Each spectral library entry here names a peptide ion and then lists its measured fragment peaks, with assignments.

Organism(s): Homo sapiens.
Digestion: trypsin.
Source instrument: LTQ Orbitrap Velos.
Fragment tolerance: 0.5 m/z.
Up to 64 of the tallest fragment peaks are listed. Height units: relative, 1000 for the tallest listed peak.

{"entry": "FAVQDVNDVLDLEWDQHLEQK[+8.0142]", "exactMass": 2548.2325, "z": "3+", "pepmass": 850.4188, "x": [1099.66,733.62,1052.64,1116.60,1100.59,1108.15,777.88,945.59,1166.20,1051.64,777.04,1107.20,994.79,995.52,734.40,887.17,1165.12,1115.30,889.04,888.16,944.58,744.64,738.77,1053.42,993.74,841.56,795.41,1201.73,1050.83,951.09,987.17,832.49,350.10,771.65,830.58,926.62,1167.00,838.61,922.53,829.06,988.21,727.59,1217.46,1044.04,704.36,1220.31,561.26,453.26,322.15,660.32,318.10,273.17,1200.67,298.19,446.25,662.41,544.22,543.23,351.13,546.37,667.44,343.10,595.31,1218.57], "int": [1000,974,679,484,452,358,336,279,277,186,143,139,135,128,115,100,93,90,80,75,73,67,66,62,56,56,55,50,48,46,46,42,42,42,42,41,41,39,38,37,35,32,27,27,25,22,21,20,20,18,17,17,16,16,16,16,16,15,15,14,14,13,12,12], "assignment": ["","","y(17)^2","y(18)^2","","","y(19)^3","y(15)^2","y(19)^2","","","","y(16)^2","","","","","","","","b(16)^2","","","","","","","y(20)^2","","","","","","","","","","","","","","","","","","","b(5)","y(7)^2","","","","","","","","","","","","","","","",""]}
Assignment confidence: 0.99

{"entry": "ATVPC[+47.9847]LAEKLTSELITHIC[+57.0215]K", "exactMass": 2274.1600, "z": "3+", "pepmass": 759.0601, "x": [668.92,1002.68,1003.52,822.09,701.95,738.94,822.95,954.17,658.14,669.76,1052.20,722.09,786.57,254.06,605.23,993.73,633.22,878.68,747.16,954.99,551.34,771.36,662.85,615.32,1053.01,557.26,729.42,969.51,884.39,1065.05,520.13,985.44,562.18,723.10,601.16], "int": [1000,954,326,294,227,80,67,48,48,42,37,34,33,28,25,24,23,22,20,18,16,16,15,15,14,13,13,13,13,13,12,12,11,10,10], "assignment": ["y(17)^3","y(17)^2","","y(14)^2","y(18)^3","","","y(16)^2","","","y(18)^2","y(12)^2","y(13)^2","b(3)-18","a(6)","","b(6)","y(15)^2","","","","","","","","","","","","","","","","",""]}
Assignment confidence: 0.90